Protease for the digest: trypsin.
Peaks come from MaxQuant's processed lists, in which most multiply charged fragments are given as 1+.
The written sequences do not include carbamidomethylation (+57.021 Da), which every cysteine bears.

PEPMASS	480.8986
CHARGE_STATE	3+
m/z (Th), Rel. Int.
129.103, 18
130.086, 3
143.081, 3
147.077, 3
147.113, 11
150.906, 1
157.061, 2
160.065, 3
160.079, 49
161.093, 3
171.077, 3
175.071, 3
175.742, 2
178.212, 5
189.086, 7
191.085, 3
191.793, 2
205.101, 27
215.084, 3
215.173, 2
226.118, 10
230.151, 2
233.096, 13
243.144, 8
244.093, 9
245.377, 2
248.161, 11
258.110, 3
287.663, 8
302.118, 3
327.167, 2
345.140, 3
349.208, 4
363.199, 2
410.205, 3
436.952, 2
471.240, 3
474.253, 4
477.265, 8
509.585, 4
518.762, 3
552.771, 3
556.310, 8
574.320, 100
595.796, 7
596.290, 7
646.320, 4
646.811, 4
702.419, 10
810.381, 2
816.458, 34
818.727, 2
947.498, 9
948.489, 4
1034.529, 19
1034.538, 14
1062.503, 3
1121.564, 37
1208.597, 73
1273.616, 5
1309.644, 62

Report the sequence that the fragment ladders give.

Precursor (3+) at m/z 480.8986: neutral mass 1439.674 Da.

y series, read from the C-terminus, beginning at water plus a proton (19.018):
y1 147.113: +128.095 = K
y2 248.161: +101.048 = T
y3 349.208: +101.047 = T
y? 477.265: +128.057 = perhaps Q, or A + G (order unknown)
y? 574.320: +97.055 = P
y? 702.419: +128.099 = K
y? 816.458: +114.039 = N
y? 947.498: +131.040 = M
y? 1034.529: +87.031 = S
y? 1121.564: +87.035 = S
y? 1208.597: +87.033 = S
y? 1309.644: +101.047 = T
Spacing between the final y ion and MH+: 131.04 = M

The steps fix MTSSSMNKP[gap 128.057]TTK, where a mass stands for residues that they leave open.

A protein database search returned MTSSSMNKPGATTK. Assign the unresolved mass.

Gap 128.057 -> GA (128.059)
The whole peptide comes to 1439.675 Da, against 1439.674 measured.

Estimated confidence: 99%
Ions assigned: 129.103: y1-H2O; 130.086: y1-NH3; 147.077: int SS-CO; 147.113: y1; 157.061: int SS-H2O; 161.093: int TS-CO; 171.077: int TS-H2O; 175.071: int SS; 189.086: int TS; 205.101: a2; 215.084: b2-H2O; 226.118: int PGA; 230.151: y2-H2O; 233.096: b2; 243.144: int NK; 248.161: y2; 287.663: y6^2+; 302.118: b3-H2O; 327.167: int PGAT; 349.208: y3; 471.240: int MNKP; 474.253: y9^2+; 477.265: y5; 552.771: y11-NH3^2+; 556.310: y6-H2O; 574.320: y6; 595.796: y12-H2O^2+; 596.290: y12-NH3^2+; 646.320: y13-H2O^2+; 646.811: y13-NH3^2+; 702.419: y7; 816.458: y8; 947.498: y9; 1034.529: y10; 1121.564: y11; 1208.597: y12; 1309.644: y13